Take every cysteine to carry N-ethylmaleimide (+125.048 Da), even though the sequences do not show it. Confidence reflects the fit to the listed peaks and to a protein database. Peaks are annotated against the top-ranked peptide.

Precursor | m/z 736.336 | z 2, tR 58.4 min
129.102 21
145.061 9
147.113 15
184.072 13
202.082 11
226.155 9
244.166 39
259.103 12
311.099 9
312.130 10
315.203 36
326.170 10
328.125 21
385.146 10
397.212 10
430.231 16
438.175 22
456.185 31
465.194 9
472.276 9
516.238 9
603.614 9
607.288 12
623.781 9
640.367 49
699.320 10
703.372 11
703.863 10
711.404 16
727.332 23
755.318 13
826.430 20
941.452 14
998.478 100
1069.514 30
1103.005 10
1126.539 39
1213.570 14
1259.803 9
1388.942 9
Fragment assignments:
998.478: y10
640.367: y6
244.166: y2
1126.539: y12
315.203: y3
456.185: b7-18
1069.514: y11
727.332: prec-18(2+)
328.125: b5-18
129.102: y1-18
826.430: y8
430.231: y4
711.404: y7
147.113: y1
1213.570: y13
941.452: y9
184.072: b3-18
259.103: b4
607.288: y13(2+)
202.082: b3
385.146: b6-18
326.170: internal-PLD
226.155: y2-18
145.061: b2
Best candidate: GSGGSGAGDDAPLDAPK [99%]
Modified residues: none
Elemental formula: C59H94N18O26
Theoretical neutral mass: 1470.6587 Da
Backbone bonds with an ion: 14 of 16
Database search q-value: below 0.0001
Species: Drosophila melanogaster
Residues the ladder does not order: G1-S2, P12-L13

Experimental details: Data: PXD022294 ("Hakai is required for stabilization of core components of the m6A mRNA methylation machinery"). Species: Drosophila melanogaster. The digest was prepared with trypsin. Measured on Q Exactive Plus (HCD).